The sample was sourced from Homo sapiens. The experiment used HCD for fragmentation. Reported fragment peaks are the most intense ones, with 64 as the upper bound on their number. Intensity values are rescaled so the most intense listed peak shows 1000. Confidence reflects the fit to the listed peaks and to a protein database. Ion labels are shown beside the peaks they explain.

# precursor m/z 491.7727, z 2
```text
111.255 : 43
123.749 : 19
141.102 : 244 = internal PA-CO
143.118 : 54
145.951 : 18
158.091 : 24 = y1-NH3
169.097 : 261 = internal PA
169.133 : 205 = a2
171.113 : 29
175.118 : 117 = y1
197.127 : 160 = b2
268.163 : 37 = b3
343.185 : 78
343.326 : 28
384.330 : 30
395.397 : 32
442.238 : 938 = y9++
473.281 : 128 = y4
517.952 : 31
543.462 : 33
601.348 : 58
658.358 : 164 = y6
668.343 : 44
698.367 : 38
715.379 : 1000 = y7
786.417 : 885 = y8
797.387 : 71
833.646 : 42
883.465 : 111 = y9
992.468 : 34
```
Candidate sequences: {"VPAGGQAQVR": 0.99}
Molecular formula: C41H71N15O13; Intensity explained: 86%; Bonds covered: 6 of 9; Organism: Homo sapiens; Precursor neutral mass: 981.531 Da